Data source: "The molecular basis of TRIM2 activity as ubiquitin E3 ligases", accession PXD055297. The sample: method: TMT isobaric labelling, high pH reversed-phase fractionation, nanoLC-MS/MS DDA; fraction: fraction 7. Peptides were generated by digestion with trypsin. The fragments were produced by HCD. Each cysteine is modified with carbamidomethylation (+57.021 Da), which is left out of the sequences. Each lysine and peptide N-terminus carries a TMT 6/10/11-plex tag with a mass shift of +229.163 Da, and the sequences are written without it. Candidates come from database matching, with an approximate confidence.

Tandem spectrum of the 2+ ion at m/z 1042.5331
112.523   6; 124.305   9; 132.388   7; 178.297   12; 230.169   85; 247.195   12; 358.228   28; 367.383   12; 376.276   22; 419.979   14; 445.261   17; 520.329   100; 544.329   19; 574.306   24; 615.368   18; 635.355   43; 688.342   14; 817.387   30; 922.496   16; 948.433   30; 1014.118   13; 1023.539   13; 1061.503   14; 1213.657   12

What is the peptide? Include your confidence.
1) QSENEMLTSTVN(+0.98)GSK - 99%

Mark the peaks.
| m/z | ion |
|---|---|
| 376.276 | y1 |
| 520.329 | y3 |
| 635.355 | y4 |
| 922.496 | y7 |
| 1023.539 | y8 |
| 358.228 | b1 |
| 445.261 | b2 |
| 574.306 | b3 |
| 688.342 | b4 |
| 817.387 | b5 |
| 948.433 | b6 |
| 1061.503 | b7 |
| 230.169 | whole tag |

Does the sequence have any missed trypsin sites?
Missed cleavages: none.